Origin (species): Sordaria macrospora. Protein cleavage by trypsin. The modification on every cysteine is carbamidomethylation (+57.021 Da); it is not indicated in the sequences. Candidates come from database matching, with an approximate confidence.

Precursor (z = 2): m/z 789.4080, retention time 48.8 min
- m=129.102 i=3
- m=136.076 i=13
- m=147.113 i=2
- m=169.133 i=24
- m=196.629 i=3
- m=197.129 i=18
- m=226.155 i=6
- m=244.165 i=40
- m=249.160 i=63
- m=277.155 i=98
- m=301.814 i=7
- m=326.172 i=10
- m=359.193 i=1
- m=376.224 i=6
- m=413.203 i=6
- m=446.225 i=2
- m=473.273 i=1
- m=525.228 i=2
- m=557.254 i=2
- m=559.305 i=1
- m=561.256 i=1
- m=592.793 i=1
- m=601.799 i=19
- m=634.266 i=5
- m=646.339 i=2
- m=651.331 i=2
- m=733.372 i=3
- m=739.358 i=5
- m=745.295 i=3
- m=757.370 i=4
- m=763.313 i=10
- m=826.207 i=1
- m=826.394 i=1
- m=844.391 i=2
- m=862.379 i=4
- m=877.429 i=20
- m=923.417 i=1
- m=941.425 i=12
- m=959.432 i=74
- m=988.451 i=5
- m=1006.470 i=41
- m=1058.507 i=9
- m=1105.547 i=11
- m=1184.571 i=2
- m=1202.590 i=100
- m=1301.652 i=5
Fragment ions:
* 129.102 = y1-H2O
* 136.076 = imm(Y)
* 147.113 = y1
* 169.133 = VP-CO internal
* 197.129 = VP internal
* 226.155 = y2-H2O
* 244.165 = y2
* 249.160 = a2
* 277.155 = b2
* 326.172 = PVE internal
* 359.193 = y3
* 376.224 = b3
* 413.203 = PVES internal
* 446.225 = y4
* 473.273 = b4
* 557.254 = PVESGS internal
* 559.305 = y5
* 592.793 = y12-H2O++
* 601.799 = y12++
* 646.339 = y6
* 651.331 = y13++
* 733.372 = y7
* 877.429 = y9
* 988.451 = y10-H2O
* 1006.470 = y10
* 1105.547 = y11
* 1184.571 = y12-H2O
* 1202.590 = y12
* 1301.652 = y13
Candidate peptides:
* LYVPVESGSSLSDPK (prob. 0.99)
Modifications: none
Calculated monoisotopic mass: 1576.7985 Da
Mass error: +1.9 ppm
Explained intensity: 78%
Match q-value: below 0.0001
Stretches of unproven order: L1-Y2, S7-G8